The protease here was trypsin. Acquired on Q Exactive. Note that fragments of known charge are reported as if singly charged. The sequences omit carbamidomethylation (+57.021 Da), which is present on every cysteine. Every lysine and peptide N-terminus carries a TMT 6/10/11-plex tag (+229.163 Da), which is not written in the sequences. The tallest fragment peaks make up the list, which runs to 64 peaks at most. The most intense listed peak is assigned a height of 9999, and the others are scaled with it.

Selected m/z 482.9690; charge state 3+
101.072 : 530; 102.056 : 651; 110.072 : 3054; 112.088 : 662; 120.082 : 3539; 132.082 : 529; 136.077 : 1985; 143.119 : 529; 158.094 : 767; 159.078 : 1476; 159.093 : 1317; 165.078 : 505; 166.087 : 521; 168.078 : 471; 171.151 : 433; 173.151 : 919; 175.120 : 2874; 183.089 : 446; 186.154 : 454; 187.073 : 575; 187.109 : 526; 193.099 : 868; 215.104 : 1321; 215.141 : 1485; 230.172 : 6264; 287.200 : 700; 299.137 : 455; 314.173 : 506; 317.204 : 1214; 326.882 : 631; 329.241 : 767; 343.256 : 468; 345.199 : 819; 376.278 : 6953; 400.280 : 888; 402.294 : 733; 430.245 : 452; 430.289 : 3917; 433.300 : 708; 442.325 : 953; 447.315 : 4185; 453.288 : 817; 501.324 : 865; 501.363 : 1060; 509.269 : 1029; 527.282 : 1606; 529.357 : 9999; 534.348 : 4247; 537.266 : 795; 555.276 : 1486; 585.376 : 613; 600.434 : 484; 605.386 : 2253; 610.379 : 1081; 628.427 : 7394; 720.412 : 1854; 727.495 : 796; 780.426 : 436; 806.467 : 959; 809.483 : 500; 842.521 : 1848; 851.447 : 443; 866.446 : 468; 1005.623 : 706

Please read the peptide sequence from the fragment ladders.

Precursor m/z = 482.9690, charge = 3+, neutral mass = 1445.885 Da.

y ions read from the C-terminal end; the starting point is water plus a proton (19.018):
y1 376.278: +357.260 = K(+229.16)
y2 447.315: +71.037 = A
y3 534.348: +87.033 = S
y4 605.386: +71.038 = A
y5 720.412: +115.026 = D
MH+ - last y ion: 726.48 = residues left unassigned

b series, N-terminal end first, starting from the mass of a proton (1.007):
b1 317.204: +316.197 = S with the terminal +229.16
b2 430.289: +113.085 = L/I
b3 529.357: +99.068 = V
b4 628.427: +99.070 = V
b5 727.495: +99.068 = V
b6 842.521: +115.026 = D

Peptide: SLVVVDASAK | calculated mass: 1445.886 Da. The masses do not tell L from I, so that choice is not read from the ladders.

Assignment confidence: 99%
Peak labels:
  159.08 internal-AS
  187.07 internal-DA
  187.11 internal-VD-CO
  215.10 internal-VD
  230.17 intact tag
  314.17 internal-VVD
  317.20 b1
  376.28 y1
  402.29 a2
  430.29 b2
  447.32 y2
  501.36 a3
  529.36 b3
  534.35 y3
  600.43 a4
  605.39 y4
  628.43 b4
  720.41 y5
  727.50 b5
  842.52 b6